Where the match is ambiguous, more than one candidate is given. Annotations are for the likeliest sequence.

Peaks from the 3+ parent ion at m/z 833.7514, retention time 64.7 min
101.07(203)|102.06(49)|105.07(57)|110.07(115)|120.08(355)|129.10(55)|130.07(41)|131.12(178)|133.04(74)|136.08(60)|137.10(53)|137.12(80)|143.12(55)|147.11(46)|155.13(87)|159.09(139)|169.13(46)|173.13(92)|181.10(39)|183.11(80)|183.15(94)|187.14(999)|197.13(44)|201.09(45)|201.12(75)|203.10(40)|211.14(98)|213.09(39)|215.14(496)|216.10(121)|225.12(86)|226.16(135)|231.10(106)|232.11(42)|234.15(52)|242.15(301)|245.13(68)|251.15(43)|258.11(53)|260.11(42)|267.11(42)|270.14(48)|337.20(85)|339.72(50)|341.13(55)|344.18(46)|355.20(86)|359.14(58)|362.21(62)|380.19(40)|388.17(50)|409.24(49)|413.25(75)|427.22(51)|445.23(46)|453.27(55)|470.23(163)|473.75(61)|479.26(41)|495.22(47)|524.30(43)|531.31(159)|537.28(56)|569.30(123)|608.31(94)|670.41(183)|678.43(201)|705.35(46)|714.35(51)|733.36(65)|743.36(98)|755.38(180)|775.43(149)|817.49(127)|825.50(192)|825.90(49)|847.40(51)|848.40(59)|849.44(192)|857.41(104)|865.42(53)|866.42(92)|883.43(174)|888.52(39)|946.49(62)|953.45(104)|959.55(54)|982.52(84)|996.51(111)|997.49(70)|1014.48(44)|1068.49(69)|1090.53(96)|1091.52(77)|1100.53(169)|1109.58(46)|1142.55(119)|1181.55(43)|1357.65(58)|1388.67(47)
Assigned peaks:
y1 155.13
y2 226.16
y3 355.20
y4 470.23
y5 569.30
y6 755.38
y7 883.43
y8 982.52
y9 1142.55
y11 1357.65
y14^2 825.90
b2 242.15
b7 849.44
b8 946.49
b8^2 473.75
y1-H2O 137.12
y3-H2O 337.20
y7-H2O 865.42
y7-NH3 866.42
b2-NH3 225.12
internal-LHE 380.19
internal-QC(+57.02)V 388.17
internal-LDLH 479.26
internal-DLHE 495.22
Q immonium 101.07
E immonium 102.06
H immonium 110.07
C(cam) immonium 133.04
W immonium 159.09
Likeliest peptide: LQLDLHEPPVSQC(+57.02)VQWVDEAK(+8.01) [confident, 99%]
Modified residues: carbamidomethylation on C13 and a heavy SILAC label on K21
Chemical formula: C104[13C]6H171N27[15N]2O35S
Monoisotopic mass: 2498.2355 Da
Matched intensity: 30%
Backbone bonds with an ion: 13 of 20
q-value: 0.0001
Protein: Lysine-specific demethylase 9 (RSBN1, Q5VWQ0)
Species: Homo sapiens
Neutral mass: 2498.232 Da
Stretches of unproven order: L1-Q2, L3-E7, P9-V10, S11-Q12

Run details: Sample from Homo sapiens. Sample details: strain: HEK293T; material: nuclear extract pull-down; extract: mononucleosome pull-down, in-gel digest; bait: H2AK119ub1 mononucleosome and unmodified H2A mononucleosome mixed. The enzyme used for digestion was trypsin. Instrument: Q Exactive; fragmentation: HCD.